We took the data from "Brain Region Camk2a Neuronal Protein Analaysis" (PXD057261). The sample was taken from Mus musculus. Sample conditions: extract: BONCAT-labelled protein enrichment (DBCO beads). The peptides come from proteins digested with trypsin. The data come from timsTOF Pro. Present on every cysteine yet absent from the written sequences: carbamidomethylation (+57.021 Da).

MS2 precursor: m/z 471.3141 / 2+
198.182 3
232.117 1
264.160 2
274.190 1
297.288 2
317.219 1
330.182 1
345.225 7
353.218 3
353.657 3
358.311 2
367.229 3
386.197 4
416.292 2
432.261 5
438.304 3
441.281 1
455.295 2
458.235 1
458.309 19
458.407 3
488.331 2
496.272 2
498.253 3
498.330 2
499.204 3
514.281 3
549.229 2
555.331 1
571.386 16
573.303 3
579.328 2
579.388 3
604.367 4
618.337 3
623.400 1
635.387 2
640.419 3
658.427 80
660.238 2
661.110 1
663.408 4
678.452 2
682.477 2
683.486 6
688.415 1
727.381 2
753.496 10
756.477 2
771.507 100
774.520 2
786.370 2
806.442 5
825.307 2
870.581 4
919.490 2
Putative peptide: AVLSILAVR
Est. probability: 99%
Monoisotopic mass: 940.6070 Da; Precursor error: +7.1 ppm; Bonds covered: 7 of 8; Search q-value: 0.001; Source protein: Mitochondrial inner membrane protease ATP23 (Atp23, G3UW46); Location: 186-194; Residues whose order the peaks leave open: V8-R9
Identified fragments:
274.190  y2
345.225  y3
353.218  b4-H2O
441.281  y4-NH3
458.309  y4
571.386  y5
579.388  b6-H2O
640.419  y6-H2O
658.427  y6
753.496  y7-H2O
771.507  y7
870.581  y8